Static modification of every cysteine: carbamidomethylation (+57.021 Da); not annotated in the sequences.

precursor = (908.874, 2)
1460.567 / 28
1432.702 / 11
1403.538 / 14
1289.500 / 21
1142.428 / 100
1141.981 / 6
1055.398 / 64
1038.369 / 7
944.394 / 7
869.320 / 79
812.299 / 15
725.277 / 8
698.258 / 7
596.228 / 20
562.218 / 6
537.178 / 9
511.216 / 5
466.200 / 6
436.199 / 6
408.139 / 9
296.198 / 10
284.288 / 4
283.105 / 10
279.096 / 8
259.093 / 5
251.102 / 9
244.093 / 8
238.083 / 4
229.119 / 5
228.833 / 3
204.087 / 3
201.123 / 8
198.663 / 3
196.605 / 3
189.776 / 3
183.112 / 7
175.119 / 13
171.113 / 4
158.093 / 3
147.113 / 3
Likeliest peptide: LDQGNFSWGSECCTR (prob. 99%)
Explained intensity: 74% | Backbone bonds with an ion: 12 of 14 | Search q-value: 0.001 | Protein match: 40S ribosomal protein S8 (g.13486, A0A1B6EX12) | Precursor neutral mass: 1815.733 Da | Residues the ladder does not order: L1-D2, C13-T14
What each peak is:
1142.43 → y9
869.32 → y7
1055.40 → y8
1460.57 → y12
1289.50 → y10
596.23 → y4
812.30 → y6
1403.54 → y11
175.12 → y1
201.12 → a2
244.09 → internal DQ
725.28 → y5
1038.37 → y8-NH3
436.20 → y3
511.22 → b5-NH3
229.12 → b2
158.09 → y1-NH3

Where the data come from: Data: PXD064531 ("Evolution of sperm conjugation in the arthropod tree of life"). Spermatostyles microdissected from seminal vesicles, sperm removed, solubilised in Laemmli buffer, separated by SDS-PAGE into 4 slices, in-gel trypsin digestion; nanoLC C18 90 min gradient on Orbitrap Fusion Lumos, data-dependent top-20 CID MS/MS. Sample conditions: organism: Lepyronia quadrangularis; material: spermatostyles (pooled from several males); extract: SDS-PAGE gel slice, in-gel tryptic digest; fraction: gel slice 3. enzyme=trypsin. Data were collected on Orbitrap Fusion Lumos.